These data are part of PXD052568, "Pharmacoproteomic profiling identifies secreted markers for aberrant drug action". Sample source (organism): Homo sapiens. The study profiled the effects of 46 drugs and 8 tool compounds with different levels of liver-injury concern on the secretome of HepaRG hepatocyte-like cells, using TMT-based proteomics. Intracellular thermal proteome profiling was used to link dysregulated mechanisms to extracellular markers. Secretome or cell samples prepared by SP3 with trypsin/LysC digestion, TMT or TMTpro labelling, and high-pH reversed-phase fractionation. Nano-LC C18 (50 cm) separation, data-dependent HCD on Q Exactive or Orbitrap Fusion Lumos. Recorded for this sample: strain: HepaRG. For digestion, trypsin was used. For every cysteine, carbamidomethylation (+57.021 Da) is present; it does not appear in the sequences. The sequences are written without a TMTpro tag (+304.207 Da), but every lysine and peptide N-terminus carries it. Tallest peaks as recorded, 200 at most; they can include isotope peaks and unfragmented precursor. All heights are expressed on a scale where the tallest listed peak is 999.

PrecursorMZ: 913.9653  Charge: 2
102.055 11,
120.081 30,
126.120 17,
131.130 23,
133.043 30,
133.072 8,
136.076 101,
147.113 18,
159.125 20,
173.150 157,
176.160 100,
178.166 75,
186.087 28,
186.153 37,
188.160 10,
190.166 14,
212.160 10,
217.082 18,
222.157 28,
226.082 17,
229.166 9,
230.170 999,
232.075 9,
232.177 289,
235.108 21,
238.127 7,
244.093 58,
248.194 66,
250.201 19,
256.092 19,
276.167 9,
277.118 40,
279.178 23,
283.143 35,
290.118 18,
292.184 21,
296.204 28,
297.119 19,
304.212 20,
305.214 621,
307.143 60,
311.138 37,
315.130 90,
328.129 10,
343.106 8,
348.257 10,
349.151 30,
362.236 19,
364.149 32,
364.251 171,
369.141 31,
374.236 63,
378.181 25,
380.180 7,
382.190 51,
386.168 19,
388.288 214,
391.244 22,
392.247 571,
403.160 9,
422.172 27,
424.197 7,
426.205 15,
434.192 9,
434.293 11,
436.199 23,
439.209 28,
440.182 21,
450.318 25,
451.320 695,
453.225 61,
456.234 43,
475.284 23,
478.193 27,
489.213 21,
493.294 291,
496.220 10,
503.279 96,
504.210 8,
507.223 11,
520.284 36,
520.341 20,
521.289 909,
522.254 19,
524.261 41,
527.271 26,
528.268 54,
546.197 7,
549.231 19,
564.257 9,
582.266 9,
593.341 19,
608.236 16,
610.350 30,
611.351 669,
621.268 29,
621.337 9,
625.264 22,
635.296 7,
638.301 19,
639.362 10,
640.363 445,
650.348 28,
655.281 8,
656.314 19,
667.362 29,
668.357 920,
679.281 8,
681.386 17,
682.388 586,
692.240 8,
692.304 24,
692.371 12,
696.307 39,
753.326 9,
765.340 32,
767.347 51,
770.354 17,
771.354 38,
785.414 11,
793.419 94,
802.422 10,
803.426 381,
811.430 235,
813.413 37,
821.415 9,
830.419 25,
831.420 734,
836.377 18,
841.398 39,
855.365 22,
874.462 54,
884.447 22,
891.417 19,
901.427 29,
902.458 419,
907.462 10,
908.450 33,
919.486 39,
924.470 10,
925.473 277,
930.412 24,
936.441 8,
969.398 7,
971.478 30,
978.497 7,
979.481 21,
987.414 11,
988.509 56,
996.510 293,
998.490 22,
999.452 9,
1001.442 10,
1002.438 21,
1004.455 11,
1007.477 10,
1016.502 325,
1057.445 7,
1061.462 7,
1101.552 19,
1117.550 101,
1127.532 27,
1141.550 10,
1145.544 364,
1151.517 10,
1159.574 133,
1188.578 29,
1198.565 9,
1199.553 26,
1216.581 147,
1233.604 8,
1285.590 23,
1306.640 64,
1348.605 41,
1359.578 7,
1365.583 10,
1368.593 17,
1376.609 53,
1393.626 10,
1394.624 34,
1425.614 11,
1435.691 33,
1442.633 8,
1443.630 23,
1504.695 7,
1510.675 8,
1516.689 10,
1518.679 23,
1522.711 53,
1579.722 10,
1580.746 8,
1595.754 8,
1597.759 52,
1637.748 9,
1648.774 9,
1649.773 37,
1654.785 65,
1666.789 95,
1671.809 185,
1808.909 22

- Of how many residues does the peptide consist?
  10 residues long.

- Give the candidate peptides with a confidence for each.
  1. SEFYANEACK (99%)

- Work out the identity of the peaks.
  b3 668.357
b2 521.289
b4 831.420
y1 451.320
y2 611.351
intact tag 305.214
y3 682.388
b1 392.247
a3 640.363
b5 902.458
a4 803.426
b7 1145.544
b6 1016.502
y6 996.510
a2 493.294
y5 925.473
y4 811.430
a1 364.251
b8 1216.581
y7 1159.574
a7 1117.550
imm Y 136.076
b2-H2O 503.279
y4-H2O 793.419
int. ANE 315.130
y8 1306.640
int. NE 244.093
a6 988.509
a5 874.462
b9 1376.609
int. EF 277.118
b4-H2O 813.413
int. FY 311.138
int. FY-CO 283.143
y9 1435.691
y5-NH3 908.450
imm C(cam) 133.043
int. YAN 349.151
imm F 120.081
a8 1188.578
int. AN 186.087
b3-H2O 650.348
b7-H2O 1127.532
int. YANE 478.193
int. EFY-H2O 422.172
b8-NH3 1199.553
reporter 131.130
b5-H2O 884.447
b6-H2O 998.490
int. YA 235.108
int. EFY 440.182
y6-NH3 979.481
int. ANE-H2O 297.119
int. ANEA 386.168
y2-H2O 593.341
reporter 126.120
int. NE-H2O 226.082
imm E 102.055
y1-NH3 434.293
y5-H2O 907.462
int. FYAN 496.220
b8-H2O 1198.565
int. AC 232.075
y6-H2O 978.497
b9-NH3 1359.578